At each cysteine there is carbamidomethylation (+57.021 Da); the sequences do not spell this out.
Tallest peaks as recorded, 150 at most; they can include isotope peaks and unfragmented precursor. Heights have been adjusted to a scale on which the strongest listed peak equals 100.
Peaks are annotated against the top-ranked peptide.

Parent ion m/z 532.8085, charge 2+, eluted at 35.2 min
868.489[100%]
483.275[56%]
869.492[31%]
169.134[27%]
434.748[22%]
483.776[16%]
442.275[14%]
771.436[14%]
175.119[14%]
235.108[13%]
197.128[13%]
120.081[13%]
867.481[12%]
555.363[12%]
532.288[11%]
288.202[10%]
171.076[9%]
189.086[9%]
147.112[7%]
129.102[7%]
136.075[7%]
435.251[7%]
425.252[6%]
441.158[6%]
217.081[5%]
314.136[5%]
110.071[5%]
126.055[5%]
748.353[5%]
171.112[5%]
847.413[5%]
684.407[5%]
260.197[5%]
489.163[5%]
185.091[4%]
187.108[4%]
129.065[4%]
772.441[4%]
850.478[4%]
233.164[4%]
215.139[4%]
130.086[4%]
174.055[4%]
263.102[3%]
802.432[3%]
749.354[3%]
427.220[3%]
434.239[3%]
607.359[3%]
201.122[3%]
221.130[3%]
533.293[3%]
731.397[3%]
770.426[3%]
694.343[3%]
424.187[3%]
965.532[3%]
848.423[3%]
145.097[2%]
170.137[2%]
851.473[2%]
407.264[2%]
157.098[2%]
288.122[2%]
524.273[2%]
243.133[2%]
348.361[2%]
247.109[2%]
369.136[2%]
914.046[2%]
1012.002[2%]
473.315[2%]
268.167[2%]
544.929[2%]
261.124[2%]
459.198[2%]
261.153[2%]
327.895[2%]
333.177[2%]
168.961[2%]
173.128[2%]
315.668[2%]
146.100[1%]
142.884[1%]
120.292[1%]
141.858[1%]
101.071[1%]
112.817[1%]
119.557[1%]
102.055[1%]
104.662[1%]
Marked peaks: 102.06: Imm-E | 157.10: int PS-CO | 169.13: a2 | 170.14: a2+i | 171.11: int GL | 175.12: y1 | 185.09: int PS | 189.09: int SE-CO | 197.13: b2 | 215.14: int EL-CO | 217.08: int SE | 243.13: int EL | 268.17: int LPG | 288.20: y2 | 314.14: int PSE | 425.25: y4-NH3 | 427.22: int PSEL | 434.75: y8²⁺ | 435.25: y8²⁺+i | 442.28: y4 | 483.28: y9²⁺ | 483.78: y9²⁺+i | 524.27: int PPSEL | 555.36: y5 | 684.41: y6 | 771.44: y7 | 772.44: y7+i | 850.48: y8-H2O | 868.49: y8 | 869.49: y8+i | 965.53: y9
Assignment: VPPSELPGLR
How sure: 99%
Calculated mass: 1063.6026 Da; Precursor mass error: -0.1 ppm; Backbone bonds with an ion: 8 of 9; Precursor neutral mass: 1063.602 Da; Stretches of unproven order: P7-G8

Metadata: How were the ions fragmented? By HCD. Material: synthetic peptides.